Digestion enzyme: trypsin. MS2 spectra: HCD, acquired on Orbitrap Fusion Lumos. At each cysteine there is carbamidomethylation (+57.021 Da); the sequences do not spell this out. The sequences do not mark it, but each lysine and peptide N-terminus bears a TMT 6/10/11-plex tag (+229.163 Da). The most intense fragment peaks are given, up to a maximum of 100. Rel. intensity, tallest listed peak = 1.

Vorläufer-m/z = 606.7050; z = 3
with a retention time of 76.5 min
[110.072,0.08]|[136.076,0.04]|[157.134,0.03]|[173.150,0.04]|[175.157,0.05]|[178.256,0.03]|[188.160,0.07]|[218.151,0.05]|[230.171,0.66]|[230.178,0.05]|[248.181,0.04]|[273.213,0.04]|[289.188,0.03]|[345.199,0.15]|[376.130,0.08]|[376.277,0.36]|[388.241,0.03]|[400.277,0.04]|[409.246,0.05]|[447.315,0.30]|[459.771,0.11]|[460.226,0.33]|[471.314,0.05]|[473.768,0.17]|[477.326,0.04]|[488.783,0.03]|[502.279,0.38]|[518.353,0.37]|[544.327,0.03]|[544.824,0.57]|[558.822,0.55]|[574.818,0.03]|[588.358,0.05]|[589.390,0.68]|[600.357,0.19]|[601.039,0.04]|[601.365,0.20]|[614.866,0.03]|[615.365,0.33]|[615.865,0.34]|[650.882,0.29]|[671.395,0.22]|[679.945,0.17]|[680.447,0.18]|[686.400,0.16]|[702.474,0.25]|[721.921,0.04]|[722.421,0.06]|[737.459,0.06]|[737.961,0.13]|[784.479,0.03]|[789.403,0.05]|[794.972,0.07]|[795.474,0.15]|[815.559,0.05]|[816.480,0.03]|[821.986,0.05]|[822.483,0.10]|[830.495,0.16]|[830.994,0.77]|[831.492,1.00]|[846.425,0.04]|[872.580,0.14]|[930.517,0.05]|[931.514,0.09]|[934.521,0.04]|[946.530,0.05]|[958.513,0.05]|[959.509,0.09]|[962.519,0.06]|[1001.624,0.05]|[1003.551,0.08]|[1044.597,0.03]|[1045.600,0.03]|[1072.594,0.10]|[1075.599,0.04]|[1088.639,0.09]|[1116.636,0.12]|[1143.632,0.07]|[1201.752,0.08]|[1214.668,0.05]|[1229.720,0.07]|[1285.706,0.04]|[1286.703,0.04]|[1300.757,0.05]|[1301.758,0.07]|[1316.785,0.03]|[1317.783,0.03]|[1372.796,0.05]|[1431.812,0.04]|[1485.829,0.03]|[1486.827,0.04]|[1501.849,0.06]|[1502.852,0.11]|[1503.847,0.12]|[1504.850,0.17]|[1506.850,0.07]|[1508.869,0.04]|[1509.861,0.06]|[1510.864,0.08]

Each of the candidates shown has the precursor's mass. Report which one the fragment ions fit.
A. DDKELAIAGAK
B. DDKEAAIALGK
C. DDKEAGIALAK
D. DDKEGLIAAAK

Choice D, DDKEGLIAAAK. The b and y ions that match come to 13 for A, 11 for B, 13 for C and 25 for D.

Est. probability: 99%
Peaks accounted for:
ion	m/z
cleaved tag	230.171
b1	345.199
y1	376.277
b3^2	409.246
y2	447.315
b2	460.226
b4^2	473.768
b5^2	502.279
y3	518.353
b6^2	558.822
y4	589.390
b7^2	615.365
b7^2+i	615.865
b8^2	650.882
y9^2	679.945
y9^2+i	680.447
b9^2	686.400
y5	702.474
b10^2	721.921
b10^2+i	722.421
y10^2	737.459
y6	815.559
y7	872.580
b4	946.530
y8	1001.624
b5	1003.551
a6	1088.639
b6	1116.636
b7	1229.720
b8	1300.757
b8+i	1301.758